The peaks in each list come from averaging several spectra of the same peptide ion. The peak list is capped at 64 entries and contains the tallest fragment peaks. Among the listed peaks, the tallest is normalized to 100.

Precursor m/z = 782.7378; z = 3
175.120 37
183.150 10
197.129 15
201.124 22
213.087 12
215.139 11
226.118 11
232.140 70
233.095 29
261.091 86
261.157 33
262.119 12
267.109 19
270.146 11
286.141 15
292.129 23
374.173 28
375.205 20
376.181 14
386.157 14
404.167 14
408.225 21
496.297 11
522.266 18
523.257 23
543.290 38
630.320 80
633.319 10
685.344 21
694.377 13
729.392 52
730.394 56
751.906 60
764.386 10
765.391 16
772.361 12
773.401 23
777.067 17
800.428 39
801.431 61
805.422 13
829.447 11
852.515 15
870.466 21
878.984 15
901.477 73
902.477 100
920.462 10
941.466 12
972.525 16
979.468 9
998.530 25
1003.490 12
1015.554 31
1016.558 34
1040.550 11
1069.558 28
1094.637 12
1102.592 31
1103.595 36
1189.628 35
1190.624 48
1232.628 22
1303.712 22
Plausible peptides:
* EHHWVTYAEVEIDKLHALR [90%]
Mods: none
Elemental formula: C107H160N30O30
Matched intensity: 13%
Source protein: Dihydroneopterin triphosphate 2'-epimerase (folX, P0AC19)
Assigned peaks:
- y1, 175.120
- b2, 267.109
- a3, 376.181
- b3-H2O, 386.157
- b3, 404.167
- y4, 496.297
- b6-H2O, 772.361
- prec-NH3^3, 777.067
- y14^2, 829.447
- y7, 852.515
- y15-NH3^2, 870.466
- y15^2, 878.984
- y17^2, 1040.550
- y9, 1094.637

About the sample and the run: Organism: Escherichia coli. The spectra were recorded with HCD fragmentation.